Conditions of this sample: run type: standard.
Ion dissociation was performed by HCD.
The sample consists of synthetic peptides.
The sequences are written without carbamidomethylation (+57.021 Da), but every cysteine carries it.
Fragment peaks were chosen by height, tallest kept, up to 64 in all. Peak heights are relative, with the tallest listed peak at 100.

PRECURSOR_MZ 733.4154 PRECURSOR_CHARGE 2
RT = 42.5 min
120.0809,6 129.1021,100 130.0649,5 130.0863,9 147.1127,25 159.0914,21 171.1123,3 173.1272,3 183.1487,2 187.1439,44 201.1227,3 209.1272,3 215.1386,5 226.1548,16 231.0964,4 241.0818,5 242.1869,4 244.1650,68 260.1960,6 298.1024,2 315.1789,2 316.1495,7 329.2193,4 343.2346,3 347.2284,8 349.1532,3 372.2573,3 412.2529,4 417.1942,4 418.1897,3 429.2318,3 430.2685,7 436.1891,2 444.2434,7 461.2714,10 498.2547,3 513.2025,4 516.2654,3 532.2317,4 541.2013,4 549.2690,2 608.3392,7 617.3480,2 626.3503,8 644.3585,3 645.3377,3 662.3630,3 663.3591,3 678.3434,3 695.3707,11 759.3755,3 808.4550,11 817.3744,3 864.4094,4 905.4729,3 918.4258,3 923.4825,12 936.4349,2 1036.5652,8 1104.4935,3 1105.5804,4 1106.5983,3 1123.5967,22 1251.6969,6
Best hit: TLKSLDLSFNSLK (confidence 99%)
Modified residues: none | Mass error: -1.7 ppm | Measured neutral mass: 1464.816 Da
Annotation: imm F 120.0809 | y1-H2O 129.1021 | y1-NH3 130.0863 | y1 147.1127 | SL-CO internal 173.1272 | a2 187.1439 | SL internal 201.1227 | b2 215.1386 | y2-H2O 242.1869 | y2 260.1960 | SLD internal 316.1495 | y3-H2O 329.2193 | b3 343.2346 | y3 347.2284 | SFN internal 349.1532 | b4-H2O 412.2529 | SLDL internal 429.2318 | b4 430.2685 | y4-NH3 444.2434 | y4 461.2714 | y5 608.3392 | y11-H2O++ 617.3480 | y11++ 626.3503 | y6-NH3 678.3434 | y6 695.3707 | y7 808.4550 | y8-H2O 905.4729 | y8 923.4825 | y9 1036.5652 | y10-H2O 1105.5804 | y10 1123.5967 | y11 1251.6969